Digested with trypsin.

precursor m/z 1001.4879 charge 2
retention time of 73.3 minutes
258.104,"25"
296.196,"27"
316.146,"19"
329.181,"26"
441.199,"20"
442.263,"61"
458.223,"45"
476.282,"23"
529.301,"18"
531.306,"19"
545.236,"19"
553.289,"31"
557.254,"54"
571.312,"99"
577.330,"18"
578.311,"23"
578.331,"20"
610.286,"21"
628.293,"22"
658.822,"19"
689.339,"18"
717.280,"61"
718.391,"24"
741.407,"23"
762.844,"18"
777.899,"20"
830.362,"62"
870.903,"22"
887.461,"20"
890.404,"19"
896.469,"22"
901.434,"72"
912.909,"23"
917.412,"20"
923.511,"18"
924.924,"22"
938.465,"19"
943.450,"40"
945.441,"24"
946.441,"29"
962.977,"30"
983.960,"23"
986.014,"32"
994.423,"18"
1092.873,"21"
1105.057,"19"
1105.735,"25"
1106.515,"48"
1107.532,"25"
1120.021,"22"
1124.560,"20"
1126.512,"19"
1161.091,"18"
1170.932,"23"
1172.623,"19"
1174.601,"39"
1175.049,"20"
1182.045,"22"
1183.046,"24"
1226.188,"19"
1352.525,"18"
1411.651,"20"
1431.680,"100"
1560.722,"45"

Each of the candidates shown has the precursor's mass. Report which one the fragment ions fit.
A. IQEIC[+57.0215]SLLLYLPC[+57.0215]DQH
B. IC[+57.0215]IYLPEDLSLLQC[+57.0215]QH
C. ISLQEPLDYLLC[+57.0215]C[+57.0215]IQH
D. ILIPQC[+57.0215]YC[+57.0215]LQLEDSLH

The answer is ISLQEPLDYLLC[+57.0215]C[+57.0215]IQH, option C. b and y ions with a match: 0 for A, 0 for B, 12 for C and 0 for D.

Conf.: very strong
Peak labels: b3-H2O 296.196, int. SLQ 329.181, b4 442.263, int. SLQE 458.223, y4 557.254, b5 571.312, y5 717.280, y6 830.362, b8 896.469, y14++ 901.434, y7 943.450, y8 1106.515, b10 1172.623, y11 1431.680, y12 1560.722